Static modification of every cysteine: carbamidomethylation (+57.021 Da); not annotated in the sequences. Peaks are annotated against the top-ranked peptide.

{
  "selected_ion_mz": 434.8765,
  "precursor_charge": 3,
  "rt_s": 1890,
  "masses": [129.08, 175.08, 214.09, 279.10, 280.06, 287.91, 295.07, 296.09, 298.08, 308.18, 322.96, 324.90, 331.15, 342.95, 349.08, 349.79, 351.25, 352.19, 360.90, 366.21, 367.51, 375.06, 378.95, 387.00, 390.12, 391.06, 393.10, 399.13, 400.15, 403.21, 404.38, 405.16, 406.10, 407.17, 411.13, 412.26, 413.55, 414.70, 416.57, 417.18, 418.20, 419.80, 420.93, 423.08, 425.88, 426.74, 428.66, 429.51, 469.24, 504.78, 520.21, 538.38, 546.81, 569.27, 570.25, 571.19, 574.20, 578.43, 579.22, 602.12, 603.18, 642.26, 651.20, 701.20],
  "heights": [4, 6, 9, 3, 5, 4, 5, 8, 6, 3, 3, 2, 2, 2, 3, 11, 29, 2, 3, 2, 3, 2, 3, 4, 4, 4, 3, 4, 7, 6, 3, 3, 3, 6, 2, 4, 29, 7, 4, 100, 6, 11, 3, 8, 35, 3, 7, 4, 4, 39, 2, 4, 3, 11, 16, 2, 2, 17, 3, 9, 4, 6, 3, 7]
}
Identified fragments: 390.12 is y3 +QDK | 701.20 is y6 +PDV | 351.25 is y6++ | 419.80 is y7++ +H | 504.78 is y9++ +AV | 578.43 is y10++ +M(ox) | 295.07 is b2 +FM(ox) | 602.12 is b5 +AVH | 349.79 is b6++ +P | 569.27 is y10-H2O++ | 603.18 is b5 isotope
Suggested sequence: FM(ox)AVHPDVQDK (99%)
Elemental formula: C57H87N15O18S
Monoisotopic mass: 1301.6074 Da
Mass error: +0.2 ppm

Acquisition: Derived from Escherichia coli. Sample conditions: method: C18 nanoLC, Orbitrap Fusion Lumos, positive mode, DDA CID. The protein sample was treated with trypsin for digestion. Fragmentation | CID. The fragment scans are low resolution (about ±0.5 m/z).